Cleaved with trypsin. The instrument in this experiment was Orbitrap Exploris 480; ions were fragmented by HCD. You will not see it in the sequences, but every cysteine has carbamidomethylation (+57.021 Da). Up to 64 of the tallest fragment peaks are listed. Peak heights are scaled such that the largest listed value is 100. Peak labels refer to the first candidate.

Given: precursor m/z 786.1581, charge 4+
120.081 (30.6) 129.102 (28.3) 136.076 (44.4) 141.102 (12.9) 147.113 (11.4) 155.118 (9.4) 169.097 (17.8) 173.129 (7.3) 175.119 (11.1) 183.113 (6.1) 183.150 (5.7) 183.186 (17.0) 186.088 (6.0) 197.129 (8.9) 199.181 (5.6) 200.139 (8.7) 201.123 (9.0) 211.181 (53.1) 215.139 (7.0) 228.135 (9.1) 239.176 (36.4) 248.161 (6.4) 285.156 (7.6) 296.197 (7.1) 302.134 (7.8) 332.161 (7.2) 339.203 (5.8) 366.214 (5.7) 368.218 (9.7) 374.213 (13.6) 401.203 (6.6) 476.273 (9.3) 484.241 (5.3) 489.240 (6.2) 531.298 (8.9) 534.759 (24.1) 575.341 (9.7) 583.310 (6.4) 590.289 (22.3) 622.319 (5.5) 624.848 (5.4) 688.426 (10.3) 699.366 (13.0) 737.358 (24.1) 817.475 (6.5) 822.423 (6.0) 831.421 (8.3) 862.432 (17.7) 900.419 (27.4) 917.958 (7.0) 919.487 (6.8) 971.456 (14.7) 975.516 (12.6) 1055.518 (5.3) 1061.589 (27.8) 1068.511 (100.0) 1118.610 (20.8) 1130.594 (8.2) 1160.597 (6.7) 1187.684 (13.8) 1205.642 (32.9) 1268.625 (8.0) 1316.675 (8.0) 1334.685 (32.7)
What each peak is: Imm-F at 120.081; Imm-Y at 136.076; internal-PA-CO at 141.102; internal-PA at 169.097; internal-TV-CO at 173.129; y1 at 175.119; internal-TV-H2O at 183.113; internal-GQ at 186.088; internal-VP at 197.129; internal-KA at 200.139; internal-TV at 201.123; internal-IT at 215.139; b3-NH3 at 296.197; internal-TEA at 302.134; internal-PAY at 332.161; y3 at 374.213; internal-VTEA at 401.203; y4 at 489.240; y9^2 at 534.759; y5 at 590.289; b12-H2O^2 at 622.319; b7 at 699.366; y6 at 737.358; b16-H2O^2 at 822.423; b16^2 at 831.421; b8 at 862.432; y7 at 900.419; y8 at 971.456; b9 at 975.516; y9 at 1068.511; b11 at 1160.597; y11 at 1268.625
Possible peptides:
#1 LKADAEAYLGQTVTEAVITVPAYFTDAQR	0.99
Modified residues: none; Error: +0.1 ppm; Cleavages seen: 14 of 28; Measured neutral mass: 3140.603 Da